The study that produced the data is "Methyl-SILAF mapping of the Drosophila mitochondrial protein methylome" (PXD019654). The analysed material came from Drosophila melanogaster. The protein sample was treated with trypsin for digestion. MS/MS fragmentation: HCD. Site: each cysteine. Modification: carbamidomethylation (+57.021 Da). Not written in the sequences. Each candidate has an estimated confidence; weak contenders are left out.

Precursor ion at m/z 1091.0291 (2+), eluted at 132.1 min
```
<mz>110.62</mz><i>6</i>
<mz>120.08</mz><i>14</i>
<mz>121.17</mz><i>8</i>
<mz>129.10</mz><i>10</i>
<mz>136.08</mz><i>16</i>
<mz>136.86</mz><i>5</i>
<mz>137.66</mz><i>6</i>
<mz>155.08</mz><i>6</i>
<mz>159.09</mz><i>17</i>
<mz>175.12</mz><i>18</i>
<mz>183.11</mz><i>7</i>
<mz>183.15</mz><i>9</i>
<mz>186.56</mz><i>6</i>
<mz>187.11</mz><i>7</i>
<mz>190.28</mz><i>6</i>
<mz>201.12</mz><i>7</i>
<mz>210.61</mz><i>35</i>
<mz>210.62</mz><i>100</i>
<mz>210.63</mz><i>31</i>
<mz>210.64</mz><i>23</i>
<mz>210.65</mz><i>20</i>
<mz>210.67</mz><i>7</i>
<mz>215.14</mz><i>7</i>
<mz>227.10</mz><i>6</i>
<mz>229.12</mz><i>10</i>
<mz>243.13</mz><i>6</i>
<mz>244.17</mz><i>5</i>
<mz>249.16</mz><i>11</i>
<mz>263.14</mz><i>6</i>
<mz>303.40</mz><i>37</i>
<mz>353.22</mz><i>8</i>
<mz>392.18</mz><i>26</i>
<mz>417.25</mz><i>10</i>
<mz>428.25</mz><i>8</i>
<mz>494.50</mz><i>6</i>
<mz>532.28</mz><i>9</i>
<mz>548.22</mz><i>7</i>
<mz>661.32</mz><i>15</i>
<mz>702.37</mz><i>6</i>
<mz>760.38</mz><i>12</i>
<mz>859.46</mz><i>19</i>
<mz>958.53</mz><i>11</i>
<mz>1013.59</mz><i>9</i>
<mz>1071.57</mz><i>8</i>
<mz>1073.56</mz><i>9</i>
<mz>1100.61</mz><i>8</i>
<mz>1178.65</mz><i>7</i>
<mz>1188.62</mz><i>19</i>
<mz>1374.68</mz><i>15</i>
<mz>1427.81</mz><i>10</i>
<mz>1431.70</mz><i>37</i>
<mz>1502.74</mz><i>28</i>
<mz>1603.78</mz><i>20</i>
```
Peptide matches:
1) IYDWTAGGETEVVVEDIER	firm, 99%
Mods: none
Formula: C96H145N23O35
Error: +7.5 ppm
Share of listed intensity explained: 37%
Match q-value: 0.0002
Protein: NADH dehydrogenase [ubiquinone] 1 alpha subcomplex subunit 10, mitochondrial (ND-42, P91929)
Residues: 288-306
Observed mass: 2180.044 Da
Peptide ends: one end was not made by the enzyme
Order not fixed by the main ion series: I1-D3, G8-E9, T10-E11, I17-E18
Peak identities: 136.08 -> imm(Y) | 159.09 -> imm(W) | 175.12 -> y1 | 249.16 -> a2 | 392.18 -> b3 | 417.25 -> y3 | 532.28 -> y4 | 661.32 -> y5 | 760.38 -> y6 | 859.46 -> y7 | 958.53 -> y8 | 1188.62 -> y10 | 1374.68 -> y12 | 1431.70 -> y13 | 1502.74 -> y14 | 1603.78 -> y15